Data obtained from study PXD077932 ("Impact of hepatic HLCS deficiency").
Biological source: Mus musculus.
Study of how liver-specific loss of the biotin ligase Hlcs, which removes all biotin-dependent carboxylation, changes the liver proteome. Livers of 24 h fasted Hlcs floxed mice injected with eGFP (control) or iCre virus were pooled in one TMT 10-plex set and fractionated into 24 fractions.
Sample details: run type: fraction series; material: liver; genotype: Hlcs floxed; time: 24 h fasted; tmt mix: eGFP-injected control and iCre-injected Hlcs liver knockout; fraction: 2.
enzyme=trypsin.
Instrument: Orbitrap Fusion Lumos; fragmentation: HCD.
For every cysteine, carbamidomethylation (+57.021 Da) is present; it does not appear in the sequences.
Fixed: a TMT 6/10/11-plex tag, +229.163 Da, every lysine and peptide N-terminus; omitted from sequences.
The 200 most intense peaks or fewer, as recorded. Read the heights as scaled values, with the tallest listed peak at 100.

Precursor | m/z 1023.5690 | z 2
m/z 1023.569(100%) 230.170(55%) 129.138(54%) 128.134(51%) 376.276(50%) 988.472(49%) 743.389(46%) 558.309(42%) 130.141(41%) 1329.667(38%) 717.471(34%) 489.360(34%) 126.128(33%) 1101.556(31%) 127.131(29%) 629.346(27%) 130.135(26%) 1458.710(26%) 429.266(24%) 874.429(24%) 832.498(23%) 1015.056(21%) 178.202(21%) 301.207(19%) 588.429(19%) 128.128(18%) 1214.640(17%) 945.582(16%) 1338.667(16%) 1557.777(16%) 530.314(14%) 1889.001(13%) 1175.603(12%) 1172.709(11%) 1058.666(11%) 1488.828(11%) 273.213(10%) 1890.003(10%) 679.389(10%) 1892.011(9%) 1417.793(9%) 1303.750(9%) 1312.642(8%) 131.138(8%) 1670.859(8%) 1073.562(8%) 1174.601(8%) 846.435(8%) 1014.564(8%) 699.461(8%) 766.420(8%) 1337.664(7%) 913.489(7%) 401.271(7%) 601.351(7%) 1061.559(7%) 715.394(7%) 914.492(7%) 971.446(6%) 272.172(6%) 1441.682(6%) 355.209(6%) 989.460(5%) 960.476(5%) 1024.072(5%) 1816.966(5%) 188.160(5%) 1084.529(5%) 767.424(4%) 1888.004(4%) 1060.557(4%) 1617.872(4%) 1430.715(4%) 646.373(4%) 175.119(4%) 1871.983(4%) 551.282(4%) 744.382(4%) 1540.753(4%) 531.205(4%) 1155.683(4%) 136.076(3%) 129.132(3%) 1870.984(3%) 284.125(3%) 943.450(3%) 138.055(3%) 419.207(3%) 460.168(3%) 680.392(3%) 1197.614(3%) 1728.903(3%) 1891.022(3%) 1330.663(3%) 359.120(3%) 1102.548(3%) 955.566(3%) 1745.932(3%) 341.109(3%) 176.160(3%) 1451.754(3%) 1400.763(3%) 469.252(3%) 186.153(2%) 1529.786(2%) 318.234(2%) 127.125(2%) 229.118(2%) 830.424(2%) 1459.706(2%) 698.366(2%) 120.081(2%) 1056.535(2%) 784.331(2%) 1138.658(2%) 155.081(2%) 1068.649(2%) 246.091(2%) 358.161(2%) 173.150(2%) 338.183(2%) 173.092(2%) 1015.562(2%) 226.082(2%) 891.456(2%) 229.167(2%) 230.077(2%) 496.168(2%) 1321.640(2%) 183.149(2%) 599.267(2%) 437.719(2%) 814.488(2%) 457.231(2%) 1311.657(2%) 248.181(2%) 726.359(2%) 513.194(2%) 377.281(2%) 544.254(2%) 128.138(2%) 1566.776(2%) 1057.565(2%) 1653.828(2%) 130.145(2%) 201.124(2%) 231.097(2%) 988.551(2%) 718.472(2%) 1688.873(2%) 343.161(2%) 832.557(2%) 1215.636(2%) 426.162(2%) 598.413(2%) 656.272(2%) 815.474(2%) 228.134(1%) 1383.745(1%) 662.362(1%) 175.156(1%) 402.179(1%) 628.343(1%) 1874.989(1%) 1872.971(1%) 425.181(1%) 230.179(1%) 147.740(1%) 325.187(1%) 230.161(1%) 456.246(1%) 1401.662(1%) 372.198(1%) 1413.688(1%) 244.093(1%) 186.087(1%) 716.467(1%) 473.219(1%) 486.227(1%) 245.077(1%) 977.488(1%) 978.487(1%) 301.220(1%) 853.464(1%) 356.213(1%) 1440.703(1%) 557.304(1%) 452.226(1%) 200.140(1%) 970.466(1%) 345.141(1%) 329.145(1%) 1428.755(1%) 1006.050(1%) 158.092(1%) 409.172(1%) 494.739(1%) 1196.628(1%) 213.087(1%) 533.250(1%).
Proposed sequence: AQEANMNLLDEVLK - firm
Intensity explained: 78%
Bond coverage: 13 of 13
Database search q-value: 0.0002
Taxon: Mus musculus
Observed mass: 2045.123 Da
Order taken from the database: none
Fragment assignments: 376.28 = y(1), 489.36 = y(2), 588.43 = y(3), 717.47 = y(4), 832.50 = y(5), 945.58 = y(6), 1058.67 = y(7), 1172.71 = y(8), 1303.75 = y(9), 1417.79 = y(10), 1488.83 = y(11), 1617.87 = y(12), 1745.93 = y(13), 301.21 = b(1), 429.27 = b(2), 558.31 = b(3), 629.35 = b(4), 743.39 = b(5), 874.43 = b(6), 988.47 = b(7), 1101.56 = b(8), 1214.64 = b(9), 1329.67 = b(10), 1458.71 = b(11), 1557.78 = b(12), 1670.86 = b(13), 699.46 = y(4)-H2O, 814.49 = y(5)-H2O, 815.47 = y(5)-NH3, 1155.68 = y(8)-NH3, 1400.76 = y(10)-NH3, 1728.90 = y(13)-NH3, 726.36 = b(5)-NH3, 970.47 = b(7)-H2O, 971.45 = b(7)-NH3, 1084.53 = b(8)-NH3, 1196.63 = b(9)-H2O, 1197.61 = b(9)-NH3, 1311.66 = b(10)-H2O, 1312.64 = b(10)-NH3, 1440.70 = b(11)-H2O, 1441.68 = b(11)-NH3, 1540.75 = b(12)-NH3, 1653.83 = b(13)-NH3, 273.21 = a(1), 401.27 = a(2), 530.31 = a(3), 601.35 = a(4), 715.39 = a(5), 846.44 = a(6), 960.48 = a(7), 1073.56 = a(8), 1430.72 = a(11), 1529.79 = a(12), 1014.56 = parent-H2O^2, 1015.06 = parent-NH3^2, 1023.57 = parent^2, 158.09 = int. AN-CO, 186.09 = int. AN, 200.14 = int. NL-CO, 201.12 = int. LD-CO, 228.13 = int. NL, 229.12 = int. LD, 245.08 = int. DE, 246.09 = int. NM, 329.15 = int. QEA, 358.16 = int. LDE, 456.25 = int. NLLD, 457.23 = int. LDEV, 473.22 = int. NMNL, 230.17 = intact tag, 126.13 = tag reporter, 127.13 = tag reporter, 127.13 = tag reporter, 128.13 = tag reporter, 128.13 = tag reporter, 128.14 = tag reporter, 129.13 = tag reporter, 129.14 = tag reporter, 130.14 = tag reporter, 130.14 = tag reporter, 130.15 = tag reporter, 131.14 = tag reporter, 377.28 = y(1) 13C, 718.47 = y(4) 13C, 1015.56 = parent-NH3^2 13C, 1024.07 = parent^2 13C, 1215.64 = b(9) 13C, 1330.66 = b(10) 13C, 1459.71 = b(11) 13C